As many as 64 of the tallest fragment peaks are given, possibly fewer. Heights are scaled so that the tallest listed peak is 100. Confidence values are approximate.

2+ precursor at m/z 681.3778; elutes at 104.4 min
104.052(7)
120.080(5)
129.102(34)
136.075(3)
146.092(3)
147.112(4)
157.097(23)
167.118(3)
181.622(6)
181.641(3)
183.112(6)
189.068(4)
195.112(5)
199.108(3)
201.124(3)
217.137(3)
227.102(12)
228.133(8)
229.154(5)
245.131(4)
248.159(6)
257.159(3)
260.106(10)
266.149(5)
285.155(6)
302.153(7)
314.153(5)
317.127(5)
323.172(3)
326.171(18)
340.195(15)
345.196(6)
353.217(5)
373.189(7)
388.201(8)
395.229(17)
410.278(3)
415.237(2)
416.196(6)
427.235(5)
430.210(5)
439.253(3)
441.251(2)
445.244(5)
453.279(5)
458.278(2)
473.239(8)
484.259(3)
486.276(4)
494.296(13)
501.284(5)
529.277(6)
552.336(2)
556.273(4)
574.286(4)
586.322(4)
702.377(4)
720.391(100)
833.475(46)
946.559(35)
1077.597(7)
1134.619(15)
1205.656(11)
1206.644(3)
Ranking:
- GVAGMLLPEVFTK - 99%
Modifications: none
Molecular formula: C63H104N14O17S
Calculated monoisotopic mass: 1360.7425 Da
Matched intensity: 78%
Bonds covered: 10 of 12
Assigned peaks:
mz,ion
720.391,y6
833.475,y7
946.559,y8
129.102,a2
157.097,b2
326.171,int. PEV
395.229,y3
1134.619,y10
494.296,y4
227.102,int. PE
1205.656,y11
260.106,int. AGM
473.239,int. PEVF
388.201,a5
228.133,b3
104.052,imm(M)
373.189,int. AGML
1077.597,y9
302.153,int. GML
285.155,b4
529.277,b6
416.196,b5
248.159,y2
120.080,imm(F)
501.284,a6
702.377,y6-H2O
147.112,y1
574.286,int. PEVFT
245.131,int. ML
189.068,int. GM
199.108,int. PE-CO
439.253,int. LPEV
257.159,a4
217.137,int. ML-CO
415.237,int. GMLL

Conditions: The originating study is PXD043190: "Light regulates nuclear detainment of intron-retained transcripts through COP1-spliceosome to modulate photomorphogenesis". Biological source: Arabidopsis thaliana. Experimental condition: genotype: DCS3 overexpression (HA tag); treatment: immunoprecipitation bait DCS3 (HA tag). Enzyme used for proteolysis: trypsin. MS/MS on Orbitrap Fusion, fragmentation by HCD.